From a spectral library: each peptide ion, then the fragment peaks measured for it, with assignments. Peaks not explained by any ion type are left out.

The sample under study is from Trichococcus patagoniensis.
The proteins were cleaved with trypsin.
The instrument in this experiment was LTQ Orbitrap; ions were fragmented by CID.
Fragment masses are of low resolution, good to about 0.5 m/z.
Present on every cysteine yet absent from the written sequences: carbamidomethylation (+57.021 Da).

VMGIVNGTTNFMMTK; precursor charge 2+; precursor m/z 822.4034
x=248.0 y=4 (y2)
x=287.9 y=8 (b3)
x=379.0 y=4 (y3)
x=400.7 y=15 (b4)
x=472.0 y=9 (a5)
x=492.0 y=4 (y4-H2O)
x=500.0 y=14 (b5)
x=510.2 y=6 (y4)
x=597.1 y=6 (b6-NH3)
x=654.1 y=3 (b7-NH3)
x=657.1 y=5 (y5)
x=698.2 y=11 (y13-H2O++)
x=707.2 y=13 (y13++)
x=771.1 y=9 (y6)
x=771.9 y=2 (y6 isotope)
x=772.7 y=10 (y14++)
x=813.2 y=10 (parent-H2O++)
x=872.1 y=31 (y7)
x=970.2 y=2 (b10-NH3)
x=973.1 y=15 (y8)
x=1012.2 y=4 (y9-H2O)
x=1030.2 y=46 (y9)
x=1126.3 y=14 (y10-H2O)
x=1134.4 y=10 (b11)
x=1144.4 y=67 (y10)
x=1225.4 y=10 (y11-H2O)
x=1226.4 y=12 (y11-NH3)
x=1243.3 y=100 (y11)
x=1265.4 y=7 (b12)
x=1378.5 y=6 (b13-H2O)
x=1379.3 y=6 (b13-NH3)
x=1413.6 y=11 (y13)
Assignment confidence: 99%

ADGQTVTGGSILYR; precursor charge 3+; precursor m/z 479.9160
x=424.7 y=45 (y8-H2O++)
x=433.9 y=100 (y8++)
x=451.1 y=55 (y3)
x=452.2 y=8 (y3 isotope)
x=550.6 y=40 (b12++)
x=564.4 y=20 (y4)
x=565.6 y=7 (y4 isotope)
x=572.1 y=83 (b6)
x=573.1 y=10 (b6 isotope)
x=617.3 y=35 (y12-H2O++)
x=626.3 y=22 (y12++)
x=632.5 y=38 (b13++)
x=787.4 y=11 (b9)
x=866.4 y=29 (y8)
x=874.2 y=19 (b10)
x=1100.6 y=8 (b12)
Assignment confidence: 99%